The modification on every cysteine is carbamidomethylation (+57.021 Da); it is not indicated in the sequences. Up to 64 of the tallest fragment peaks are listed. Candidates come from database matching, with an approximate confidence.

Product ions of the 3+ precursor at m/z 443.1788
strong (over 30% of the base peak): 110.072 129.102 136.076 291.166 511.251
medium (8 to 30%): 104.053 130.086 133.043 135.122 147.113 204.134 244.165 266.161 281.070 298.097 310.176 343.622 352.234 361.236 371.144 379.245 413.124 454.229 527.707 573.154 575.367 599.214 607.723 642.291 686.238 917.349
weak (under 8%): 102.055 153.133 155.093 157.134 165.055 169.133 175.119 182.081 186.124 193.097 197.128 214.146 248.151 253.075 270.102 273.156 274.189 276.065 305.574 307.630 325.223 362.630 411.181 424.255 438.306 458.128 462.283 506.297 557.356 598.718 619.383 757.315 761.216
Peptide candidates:
1. ICHCDMGYSGK 99%
Theoretical neutral mass: 1326.5155 Da | Mass error: -0.7 ppm | Share of listed intensity explained: 68% | Bonds covered: 10 of 10 | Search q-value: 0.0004 | Species: Mus musculus | Cleavage: one end was not made by the enzyme | Order taken from the database: none
Fragment ions: {"y1": 147.113, "y2": 204.134, "y3": 291.166, "y4": 454.229, "y5": 511.251, "y6": 642.291, "y7": 757.315, "y8": 917.349, "y9++": 527.707, "y10++": 607.723, "b3": 411.181, "b5": 686.238, "b5++": 343.622, "y1-H2O": 129.102, "y1-NH3": 130.086, "y2-H2O": 186.124, "y3-H2O": 273.156, "y10-H2O++": 598.718, "y10-NH3++": 599.214, "int. CH-CO": 270.102, "int. CD": 276.065, "int. CH": 298.097, "int. HCD": 413.124, "int. CHC": 458.128, "int. CHCD": 573.154, "immonium M": 104.053, "immonium H": 110.072, "immonium C(cam)": 133.043, "immonium Y": 136.076}

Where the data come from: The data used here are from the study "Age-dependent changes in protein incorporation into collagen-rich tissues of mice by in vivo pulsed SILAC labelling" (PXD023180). The sample is from Mus musculus. Male mice were fed a heavy-lysine SILAC diet for 3-week pulses at different ages (weaning to 7 weeks, with or without a 3-week light chase; 12–15 weeks; 42–45 weeks). The study measured new protein incorporation into cartilage, bone, skin and plasma to follow proteome turnover during skeletal growth and ageing. Sample details: treatment: pulsed SILAC heavy lysine diet. Protein digestion was performed with trypsin. Fragmentation mode: HCD.